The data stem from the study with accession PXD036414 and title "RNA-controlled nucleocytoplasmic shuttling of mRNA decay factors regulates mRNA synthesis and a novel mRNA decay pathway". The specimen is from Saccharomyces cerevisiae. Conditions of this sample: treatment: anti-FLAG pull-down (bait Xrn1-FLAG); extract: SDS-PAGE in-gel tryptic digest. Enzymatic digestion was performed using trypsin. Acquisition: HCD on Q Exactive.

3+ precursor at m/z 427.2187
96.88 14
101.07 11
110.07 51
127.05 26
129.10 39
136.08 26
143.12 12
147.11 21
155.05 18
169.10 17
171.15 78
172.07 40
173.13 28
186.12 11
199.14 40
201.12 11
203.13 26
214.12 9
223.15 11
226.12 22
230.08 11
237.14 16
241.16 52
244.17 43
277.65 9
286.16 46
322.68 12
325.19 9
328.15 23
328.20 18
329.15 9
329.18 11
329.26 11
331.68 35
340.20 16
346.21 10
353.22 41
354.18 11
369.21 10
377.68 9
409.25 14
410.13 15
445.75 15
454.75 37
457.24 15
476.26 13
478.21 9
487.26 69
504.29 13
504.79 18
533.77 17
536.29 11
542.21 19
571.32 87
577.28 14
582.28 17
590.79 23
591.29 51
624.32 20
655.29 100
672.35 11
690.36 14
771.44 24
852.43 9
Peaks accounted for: y4 = 487.26, Imm-H = 110.07, y10++ = 590.79, y5 = 624.32, y10-NH3++ = 582.28, y9++ = 533.77, y8++ = 476.26, a2 = 186.12, y6++ = 369.21, b3 = 329.15, y7 = 852.43, b2 = 214.12
Peptide: VNDVDIHPTNR, probability 99%
Formula: C53H86N18O19 | Monoisotopic mass: 1278.6317 Da | Bond coverage: 7 of 10 | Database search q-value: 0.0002 | Protein: Protein MAK11 (MAK11, P20484) | Protein positions: 152-162 | Neutral mass: 1278.634 Da | Order taken from the database: P8-R11